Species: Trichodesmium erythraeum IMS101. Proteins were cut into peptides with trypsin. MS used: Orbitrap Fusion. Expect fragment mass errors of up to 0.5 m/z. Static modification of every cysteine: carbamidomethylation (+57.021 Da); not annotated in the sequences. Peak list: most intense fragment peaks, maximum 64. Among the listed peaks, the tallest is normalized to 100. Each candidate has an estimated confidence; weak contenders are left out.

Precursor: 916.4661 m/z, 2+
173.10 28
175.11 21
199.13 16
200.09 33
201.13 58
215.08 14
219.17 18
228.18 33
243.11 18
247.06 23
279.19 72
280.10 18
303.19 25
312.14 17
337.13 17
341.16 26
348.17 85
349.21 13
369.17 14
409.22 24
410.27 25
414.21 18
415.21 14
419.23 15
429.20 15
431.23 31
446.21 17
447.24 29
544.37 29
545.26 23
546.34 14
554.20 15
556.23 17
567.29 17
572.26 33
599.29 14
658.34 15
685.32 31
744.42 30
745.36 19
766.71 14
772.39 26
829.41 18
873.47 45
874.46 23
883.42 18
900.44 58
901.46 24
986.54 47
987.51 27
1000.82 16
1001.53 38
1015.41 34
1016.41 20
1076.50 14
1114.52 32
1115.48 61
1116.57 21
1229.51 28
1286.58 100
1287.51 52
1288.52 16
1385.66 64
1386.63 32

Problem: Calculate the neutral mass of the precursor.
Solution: It is 1830.918 Da, since (m/z − 1.00728) × 2 gives that value.

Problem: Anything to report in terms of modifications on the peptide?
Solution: No, there is none to report.

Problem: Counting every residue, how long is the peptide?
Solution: Residue count: 16.

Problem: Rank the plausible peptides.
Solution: SIFVVGDVDQSIYSFR (0.99)

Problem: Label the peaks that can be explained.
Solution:
m/z 173.10: a2
m/z 175.11: y1
m/z 201.13: b2
m/z 348.17: b3
m/z 409.22: y3
m/z 419.23: a4
m/z 429.20: b4-H2O
m/z 447.24: b4
m/z 546.34: b5
m/z 554.20: y4-H2O
m/z 572.26: y4
m/z 685.32: y5
m/z 772.39: y6
m/z 883.42: y7-NH3
m/z 900.44: y7
m/z 901.46: y7 13C
m/z 1015.41: y8
m/z 1016.41: y8 13C
m/z 1114.52: y9
m/z 1229.51: y10
m/z 1286.58: y11
m/z 1287.51: y11 13C
m/z 1385.66: y12
m/z 1386.63: y12 13C

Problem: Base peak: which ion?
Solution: The peak at m/z 1286.58 is the ion y11, which here means the last 11 residues (GDVDQSIYSFR), charge 1+.

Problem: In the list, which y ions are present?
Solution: y1, y3, y4, y5, y6, y7, y8, y9, y10, y11 and y12.